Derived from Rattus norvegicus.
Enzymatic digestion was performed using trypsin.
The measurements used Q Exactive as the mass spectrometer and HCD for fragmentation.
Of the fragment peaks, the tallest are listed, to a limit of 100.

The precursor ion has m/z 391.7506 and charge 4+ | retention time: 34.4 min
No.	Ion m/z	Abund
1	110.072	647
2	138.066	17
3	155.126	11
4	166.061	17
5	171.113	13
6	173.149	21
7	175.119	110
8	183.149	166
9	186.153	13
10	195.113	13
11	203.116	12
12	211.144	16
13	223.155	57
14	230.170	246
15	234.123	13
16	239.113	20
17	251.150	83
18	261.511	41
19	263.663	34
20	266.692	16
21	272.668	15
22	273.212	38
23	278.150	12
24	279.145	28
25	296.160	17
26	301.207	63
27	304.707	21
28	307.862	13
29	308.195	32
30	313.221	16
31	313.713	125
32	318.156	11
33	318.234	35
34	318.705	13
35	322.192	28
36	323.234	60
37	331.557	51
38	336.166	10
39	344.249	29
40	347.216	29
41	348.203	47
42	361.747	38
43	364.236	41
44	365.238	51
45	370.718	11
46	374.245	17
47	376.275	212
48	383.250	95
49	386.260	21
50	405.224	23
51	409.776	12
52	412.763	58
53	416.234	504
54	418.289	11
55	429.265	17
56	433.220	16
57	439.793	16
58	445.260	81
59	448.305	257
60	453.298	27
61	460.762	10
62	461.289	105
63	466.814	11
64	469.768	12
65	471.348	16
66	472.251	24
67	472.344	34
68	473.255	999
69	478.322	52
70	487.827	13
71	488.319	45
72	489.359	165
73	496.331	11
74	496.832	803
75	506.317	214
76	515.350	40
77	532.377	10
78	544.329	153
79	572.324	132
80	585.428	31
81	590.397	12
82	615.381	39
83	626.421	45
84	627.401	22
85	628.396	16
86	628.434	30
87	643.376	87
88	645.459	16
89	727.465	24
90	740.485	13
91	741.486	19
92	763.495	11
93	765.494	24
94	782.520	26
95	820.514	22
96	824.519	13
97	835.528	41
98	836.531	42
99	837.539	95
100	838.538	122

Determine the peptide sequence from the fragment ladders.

The precursor ion (m/z 391.7506, charge 4+) has a neutral mass of 1562.973 Da.

Start at 19.018 (water plus a proton) and follow the y series from the C-terminus:
y1 175.119: +156.101 = R
y2 532.377: +357.258 = K(+229.16)
y3 645.459: +113.082 = L/I
y4 782.520: +137.061 = H
Between the last y ion and the whole peptide (MH+): 781.46 = a gap of unknown composition

The b series goes from the N-terminus, and its starting value is a proton (1.007):
b1 301.207: +300.200 = A with the terminal +229.16
b2 416.234: +115.027 = D
b3 473.255: +57.021 = G
b4 572.324: +99.069 = V

From b 572.324, y 782.520 and the neutral mass: 210.14 = a gap that may be L/I + P (this step gives no order)

These singly charged ions give only part of the sequence: (tmt)-ADGV[gap 210.14]HLK(tmt)R. Leu and Ile weigh the same, so both are written L.

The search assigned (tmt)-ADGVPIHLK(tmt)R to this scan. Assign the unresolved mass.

- PI: calculated 210.137, observed 210.14
Peptide mass: 1562.966 Da (calculated).

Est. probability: 99%
Fragment matches:
m/z 473.255: b3
m/z 496.832: y6++
m/z 110.072: Imm-H
m/z 416.234: b2
m/z 448.305: y5++
m/z 230.170: intact tag
m/z 183.149: int. PI-CO
m/z 544.329: a4
m/z 572.324: b4
m/z 175.119: y1
m/z 461.289: int. PIHL
m/z 383.250: y4-NH3++
m/z 251.150: int. IH
m/z 445.260: a3
m/z 301.207: b1
m/z 323.234: y3++
m/z 223.155: int. IH-CO
m/z 331.557: y6+++
m/z 348.203: int. PIH
m/z 488.319: y6-NH3++
m/z 261.511: y4+++
m/z 364.236: int. IHL
m/z 515.350: y2-NH3
m/z 273.212: a1
m/z 628.434: y3-NH3
m/z 782.520: y4
m/z 765.494: y4-NH3
m/z 211.144: int. PI
m/z 471.348: int. LK(tmt)
m/z 266.692: y2++
m/z 439.793: y5-NH3++
m/z 645.459: y3
m/z 532.377: y2
Probable co-eluting peptide: (tmt)-YLHPPTHLK(tmt), 4+, precursor 391.74. Ions: y1 376.275, y2 489.359, b2 506.317, y3 626.421, b3 643.376, y4 727.465, y5 824.519